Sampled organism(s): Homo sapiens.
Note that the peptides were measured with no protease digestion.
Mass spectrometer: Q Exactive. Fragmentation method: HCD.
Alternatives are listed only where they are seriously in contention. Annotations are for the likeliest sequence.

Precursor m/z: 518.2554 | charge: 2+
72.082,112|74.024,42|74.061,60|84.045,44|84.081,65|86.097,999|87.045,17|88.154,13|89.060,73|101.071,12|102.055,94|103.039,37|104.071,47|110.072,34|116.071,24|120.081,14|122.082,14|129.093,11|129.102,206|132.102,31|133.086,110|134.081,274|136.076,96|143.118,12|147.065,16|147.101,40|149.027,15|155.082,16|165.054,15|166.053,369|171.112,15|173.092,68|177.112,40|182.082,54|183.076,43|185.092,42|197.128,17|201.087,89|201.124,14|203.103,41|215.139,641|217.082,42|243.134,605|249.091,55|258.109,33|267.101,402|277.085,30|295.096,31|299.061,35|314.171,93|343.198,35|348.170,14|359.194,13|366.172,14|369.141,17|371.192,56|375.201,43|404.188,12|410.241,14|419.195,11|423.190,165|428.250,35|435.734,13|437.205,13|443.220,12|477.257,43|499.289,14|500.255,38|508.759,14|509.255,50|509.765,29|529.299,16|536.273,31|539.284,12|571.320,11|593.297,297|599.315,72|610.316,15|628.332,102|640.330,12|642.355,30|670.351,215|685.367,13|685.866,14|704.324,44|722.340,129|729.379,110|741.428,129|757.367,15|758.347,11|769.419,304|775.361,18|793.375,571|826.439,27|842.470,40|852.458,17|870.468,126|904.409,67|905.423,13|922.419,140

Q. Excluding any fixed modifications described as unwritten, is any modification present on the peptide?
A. Yes, it has oxidation on M9.

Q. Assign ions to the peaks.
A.
| m/z | ion |
|---|---|
| 84.05 | immonium E-18 |
| 84.08 | immonium K-17 |
| 86.10 | immonium L/I |
| 102.06 | immonium E |
| 143.12 | internal-GL-28 |
| 166.05 | y1 |
| 171.11 | internal-GL |
| 173.09 | internal-EA-28 |
| 183.08 | internal-EA-18 |
| 201.09 | internal-EA |
| 215.14 | a2 |
| 243.13 | b2 |
| 258.11 | internal-AEG |
| 277.09 | y2-18 |
| 295.10 | y2 |
| 314.17 | b3 |
| 359.19 | y3-64 |
| 371.19 | internal-AEGL |
| 423.19 | y3 |
| 428.25 | internal-EGLK |
| 435.73 | b8(2+) |
| 509.26 | precursor-18(2+) |
| 529.30 | y5-64 |
| 536.27 | y4 |
| 593.30 | y5 |
| 704.32 | y6-18 |
| 722.34 | y6 |
| 729.38 | y7-64 |
| 775.36 | y7-18 |
| 793.38 | y7 |
| 904.41 | y8-18 |
| 922.42 | y8 |

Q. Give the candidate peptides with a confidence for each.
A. IEAEGLKEM[Oxidation] - 0.99

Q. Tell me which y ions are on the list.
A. y1, y2, y3, y4, y5, y6, y7 and y8.